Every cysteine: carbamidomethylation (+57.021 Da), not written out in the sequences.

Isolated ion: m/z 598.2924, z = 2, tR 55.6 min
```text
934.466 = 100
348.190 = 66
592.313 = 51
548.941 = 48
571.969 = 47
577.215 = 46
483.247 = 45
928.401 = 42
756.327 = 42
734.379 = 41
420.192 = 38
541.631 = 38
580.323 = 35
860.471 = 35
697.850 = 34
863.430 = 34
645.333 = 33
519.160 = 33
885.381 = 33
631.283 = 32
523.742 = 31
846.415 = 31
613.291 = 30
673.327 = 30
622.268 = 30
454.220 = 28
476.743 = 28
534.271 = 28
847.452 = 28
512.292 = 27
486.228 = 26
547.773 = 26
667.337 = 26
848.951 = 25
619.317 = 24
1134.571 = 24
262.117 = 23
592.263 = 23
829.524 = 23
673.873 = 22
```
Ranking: {"NFAEWSLSNK": "fairly confident"}
Modified residues: none
Elemental formula: C54H78N14O17
Monoisotopic mass: 1194.5669 Da
Precursor error: +2.8 ppm
Explained intensity: 21%
Bonds covered: 4 of 9
Residues the ladder does not order: N1-F2, W5-L7, S8-K10
Fragment annotation: 348.190 -> y(3); 734.379 -> y(6); 863.430 -> y(7); 934.466 -> y(8); 262.117 -> b(2); 846.415 -> y(7)-NH3

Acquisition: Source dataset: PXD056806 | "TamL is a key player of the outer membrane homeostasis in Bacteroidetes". Sample from Flavobacterium johnsoniae. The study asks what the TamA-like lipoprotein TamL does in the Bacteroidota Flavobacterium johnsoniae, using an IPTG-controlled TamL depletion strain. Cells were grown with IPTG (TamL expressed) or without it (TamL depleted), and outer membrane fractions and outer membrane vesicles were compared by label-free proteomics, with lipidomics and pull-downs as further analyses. The sample: medium: CYE medium. Protease used: trypsin. The mass spectrometer was timsTOF Pro.